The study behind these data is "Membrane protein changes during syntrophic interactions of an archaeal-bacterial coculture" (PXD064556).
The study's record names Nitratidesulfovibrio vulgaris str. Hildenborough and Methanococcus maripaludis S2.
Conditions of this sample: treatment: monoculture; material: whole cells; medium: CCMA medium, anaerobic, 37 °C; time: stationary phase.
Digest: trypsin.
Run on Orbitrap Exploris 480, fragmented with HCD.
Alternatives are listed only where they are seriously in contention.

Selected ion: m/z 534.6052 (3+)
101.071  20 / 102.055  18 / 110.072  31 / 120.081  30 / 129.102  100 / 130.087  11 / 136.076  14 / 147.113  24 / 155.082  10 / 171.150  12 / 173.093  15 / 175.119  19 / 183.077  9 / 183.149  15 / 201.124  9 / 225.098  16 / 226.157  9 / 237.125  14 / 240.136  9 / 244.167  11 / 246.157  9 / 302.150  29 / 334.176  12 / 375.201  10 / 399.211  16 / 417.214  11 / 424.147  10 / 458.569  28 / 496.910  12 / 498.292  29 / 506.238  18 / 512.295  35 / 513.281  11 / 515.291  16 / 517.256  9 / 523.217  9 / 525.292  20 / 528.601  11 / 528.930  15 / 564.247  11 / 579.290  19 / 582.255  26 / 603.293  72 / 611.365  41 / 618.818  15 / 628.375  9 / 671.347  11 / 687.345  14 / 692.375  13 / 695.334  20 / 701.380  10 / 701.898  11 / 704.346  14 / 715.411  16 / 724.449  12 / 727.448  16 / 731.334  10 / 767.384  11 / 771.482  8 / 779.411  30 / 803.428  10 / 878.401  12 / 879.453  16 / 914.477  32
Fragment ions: 147.113 y1 +K, 579.290 y4 +EM(+15.99)R, 692.375 y5 +L, 779.411 y6 +S, 618.818 y10^2+, 687.345 y11^2+ +H, 458.569 y11^3+, 496.910 y12^3+ +D, 582.255 b5, 695.334 b6 +I, 129.102 y1-H2O, 130.087 y1-NH3, 515.291 y4-CH4SO, 628.375 y5-CH4SO, 715.411 y6-CH4SO, 564.247 b5-H2O, 201.124 a2, 528.601 p-H2O^3+, 528.930 p-NH3^3+, 101.071 imm. Q, 102.055 imm. E, 110.072 imm. H
Candidate peptides:
* LDHSEIQSLEM(+15.99)RK (high)
Chemical formula: C66H112N20O24S
Probably mixed in: NASKDSQFIVISHR, charge 3, m/z 534.62; its peaks: 175.119 y1, 399.211 y3, 512.295 y4, 611.365 y5, 724.449 y6, 731.334 b7, 878.401 b8